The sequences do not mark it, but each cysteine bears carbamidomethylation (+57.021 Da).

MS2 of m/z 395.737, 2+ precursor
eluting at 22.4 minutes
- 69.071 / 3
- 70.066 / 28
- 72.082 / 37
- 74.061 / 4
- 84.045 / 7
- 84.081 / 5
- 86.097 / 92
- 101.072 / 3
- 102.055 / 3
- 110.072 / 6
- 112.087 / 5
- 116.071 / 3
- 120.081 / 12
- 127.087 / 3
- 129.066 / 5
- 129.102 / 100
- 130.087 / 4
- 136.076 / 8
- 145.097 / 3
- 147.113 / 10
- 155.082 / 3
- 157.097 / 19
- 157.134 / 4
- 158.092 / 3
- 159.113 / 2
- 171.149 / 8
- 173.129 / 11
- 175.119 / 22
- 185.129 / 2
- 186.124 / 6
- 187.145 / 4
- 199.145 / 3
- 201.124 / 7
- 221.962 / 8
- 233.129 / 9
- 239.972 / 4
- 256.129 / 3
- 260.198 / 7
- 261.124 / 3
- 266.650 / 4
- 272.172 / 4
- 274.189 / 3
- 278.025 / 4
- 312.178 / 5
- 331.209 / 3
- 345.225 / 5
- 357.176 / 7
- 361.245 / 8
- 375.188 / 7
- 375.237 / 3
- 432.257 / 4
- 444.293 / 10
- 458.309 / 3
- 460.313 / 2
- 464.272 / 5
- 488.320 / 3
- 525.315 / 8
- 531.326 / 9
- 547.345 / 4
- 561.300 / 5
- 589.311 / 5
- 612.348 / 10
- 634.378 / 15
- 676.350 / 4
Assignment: GVSSVTLK
P(correct): 0.99
Modified residues: none
Elemental formula: C34H63N9O12
Calculated mass: 789.4596 Da
Matched intensity: 54%
Bonds covered: 6 of 7
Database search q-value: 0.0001
Source protein: DUF4236 domain-containing protein (FRAAL0361, Q0RTR1)
Species: Frankia alni
Neutral mass: 789.459 Da
Order not fixed by the main ion series: G1-V2
Peaks accounted for:
imm. V: 72.08
imm. T: 74.06
imm. K-NH3: 84.08
imm. L/I: 86.10
a2: 129.10
y1-NH3: 130.09
y1: 147.11
b2: 157.10
int(VT-CO): 173.13
int(VT): 201.12
y2: 260.20
y3: 361.25
int(SSVT): 375.19
y4: 460.31
y5: 547.35
y6: 634.38

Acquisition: Species: Frankia alni ACN14a. Experimental condition: strain: ACN14a. Cleavage enzyme: trypsin. Note that the instrument was Q Exactive.